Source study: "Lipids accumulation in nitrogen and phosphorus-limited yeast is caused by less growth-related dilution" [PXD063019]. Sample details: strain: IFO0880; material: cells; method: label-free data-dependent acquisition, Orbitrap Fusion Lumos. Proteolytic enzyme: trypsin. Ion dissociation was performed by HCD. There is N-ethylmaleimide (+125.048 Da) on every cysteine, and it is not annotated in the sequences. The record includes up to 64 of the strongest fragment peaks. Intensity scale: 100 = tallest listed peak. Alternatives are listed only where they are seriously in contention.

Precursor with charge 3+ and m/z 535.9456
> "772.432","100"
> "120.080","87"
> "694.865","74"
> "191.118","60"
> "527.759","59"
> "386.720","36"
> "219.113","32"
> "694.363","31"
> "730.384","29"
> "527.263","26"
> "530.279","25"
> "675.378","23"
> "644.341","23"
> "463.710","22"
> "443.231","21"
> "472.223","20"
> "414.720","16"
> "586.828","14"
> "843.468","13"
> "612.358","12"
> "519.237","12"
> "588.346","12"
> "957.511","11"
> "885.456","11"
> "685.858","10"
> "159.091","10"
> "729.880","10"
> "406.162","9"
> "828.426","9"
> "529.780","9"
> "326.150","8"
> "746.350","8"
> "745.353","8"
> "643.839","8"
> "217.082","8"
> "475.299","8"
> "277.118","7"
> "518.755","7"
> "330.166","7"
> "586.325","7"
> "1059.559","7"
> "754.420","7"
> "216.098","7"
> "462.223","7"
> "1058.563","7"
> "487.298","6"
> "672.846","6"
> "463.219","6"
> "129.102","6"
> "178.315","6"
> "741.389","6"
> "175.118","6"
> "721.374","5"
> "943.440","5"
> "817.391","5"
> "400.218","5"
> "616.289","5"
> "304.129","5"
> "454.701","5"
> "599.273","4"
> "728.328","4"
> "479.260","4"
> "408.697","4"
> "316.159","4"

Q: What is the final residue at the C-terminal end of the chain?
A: K, that is, lysine.

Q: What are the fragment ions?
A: 487.298 is y4 | 588.346 is y5 | 675.378 is y6 | 772.432 is y7 | 386.720 is y7²⁺ | 843.468 is y8 | 957.511 is y9 | 479.260 is y9²⁺ | 1058.563 is y10 | 529.780 is y10²⁺ | 586.325 is y11²⁺ | 643.839 is y12²⁺ | 694.363 is y13²⁺ | 729.880 is y14²⁺ | 219.113 is b2 | 129.102 is y1-H2O | 754.420 is y7-H2O | 721.374 is y14-NH3²⁺ | 745.353 is b7-H2O | 191.118 is a2 | 216.098 is int TN | 217.082 is int TD | 330.166 is int TDL | 400.218 is int LTNA | 120.080 is imm F | 1059.559 is y10 isotope

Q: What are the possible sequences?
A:
1. FATDLTNAPSTSRPK - firm